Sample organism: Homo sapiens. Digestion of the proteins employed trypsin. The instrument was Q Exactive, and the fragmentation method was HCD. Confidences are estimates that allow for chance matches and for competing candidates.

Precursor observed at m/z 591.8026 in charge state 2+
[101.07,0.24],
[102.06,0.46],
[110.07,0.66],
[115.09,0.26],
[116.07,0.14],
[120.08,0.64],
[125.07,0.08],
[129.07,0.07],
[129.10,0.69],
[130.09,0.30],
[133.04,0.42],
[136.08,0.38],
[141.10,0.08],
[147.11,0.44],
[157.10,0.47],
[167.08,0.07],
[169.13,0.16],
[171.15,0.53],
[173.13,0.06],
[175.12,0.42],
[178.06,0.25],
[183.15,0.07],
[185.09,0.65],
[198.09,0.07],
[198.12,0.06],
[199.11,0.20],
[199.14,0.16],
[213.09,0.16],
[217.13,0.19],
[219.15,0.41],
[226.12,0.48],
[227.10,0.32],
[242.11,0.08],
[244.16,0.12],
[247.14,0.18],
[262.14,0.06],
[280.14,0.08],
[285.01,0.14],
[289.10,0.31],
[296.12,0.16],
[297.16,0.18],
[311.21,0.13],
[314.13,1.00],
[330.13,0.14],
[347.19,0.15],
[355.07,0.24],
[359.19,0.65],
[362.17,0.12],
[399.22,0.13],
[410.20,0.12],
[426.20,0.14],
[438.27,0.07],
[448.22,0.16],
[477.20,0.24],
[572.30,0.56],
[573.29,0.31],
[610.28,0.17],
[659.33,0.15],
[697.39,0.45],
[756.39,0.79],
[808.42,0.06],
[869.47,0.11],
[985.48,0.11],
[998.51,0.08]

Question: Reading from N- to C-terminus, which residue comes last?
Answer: Lysine, i.e. K.

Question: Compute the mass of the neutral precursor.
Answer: First m/z − 1.00728, then × 2: 1181.591 Da.

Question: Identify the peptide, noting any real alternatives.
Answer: SPELPSPQAEK (confidence 99%)

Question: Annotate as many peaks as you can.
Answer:
101.07  imm Q
102.06  imm E
129.10  y1-18
130.09  y1-17
147.11  y1
157.10  a2
167.08  b2-18
185.09  b2
296.12  b3-18
297.16  int PQA
314.13  b3
347.19  y3
410.20  int PSPQ
426.20  int PQAE
572.30  y5
610.28  int PSPQAE
659.33  y6
756.39  y7
869.47  y8
998.51  y9

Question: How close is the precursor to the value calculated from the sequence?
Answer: Taking 591.8037 as the calculated m/z, the error equals -1.8 ppm.

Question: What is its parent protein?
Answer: Mitochondrial disaggregase (CLPB, Q9H078), residues 663 to 673.

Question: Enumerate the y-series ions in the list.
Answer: y1, y3, y5, y6, y7, y8 and y9.